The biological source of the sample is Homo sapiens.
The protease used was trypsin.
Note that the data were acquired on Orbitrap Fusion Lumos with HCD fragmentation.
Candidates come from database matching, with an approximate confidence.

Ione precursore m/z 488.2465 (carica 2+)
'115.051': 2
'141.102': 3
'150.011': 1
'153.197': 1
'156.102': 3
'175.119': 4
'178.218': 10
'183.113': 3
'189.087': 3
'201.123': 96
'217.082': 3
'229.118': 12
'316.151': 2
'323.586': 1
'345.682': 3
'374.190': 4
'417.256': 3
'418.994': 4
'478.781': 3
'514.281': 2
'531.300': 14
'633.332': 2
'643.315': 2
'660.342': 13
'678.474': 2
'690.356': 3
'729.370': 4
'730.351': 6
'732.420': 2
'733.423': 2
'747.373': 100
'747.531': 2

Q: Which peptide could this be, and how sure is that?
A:
1) DISENK[GG]R, high

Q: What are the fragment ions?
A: 175.119 = y1, 189.087 = int SE-CO, 201.123 = a2, 217.082 = int SE, 229.118 = b2, 316.151 = b3, 374.190 = y5^2, 417.256 = y2, 531.300 = y3, 643.315 = y4-NH3, 660.342 = y4, 729.370 = y5-H2O, 730.351 = y5-NH3, 747.373 = y5

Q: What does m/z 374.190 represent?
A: The ion y5^2 accounts for m/z 374.190: the last 5 residues (SENKR), charge 2+.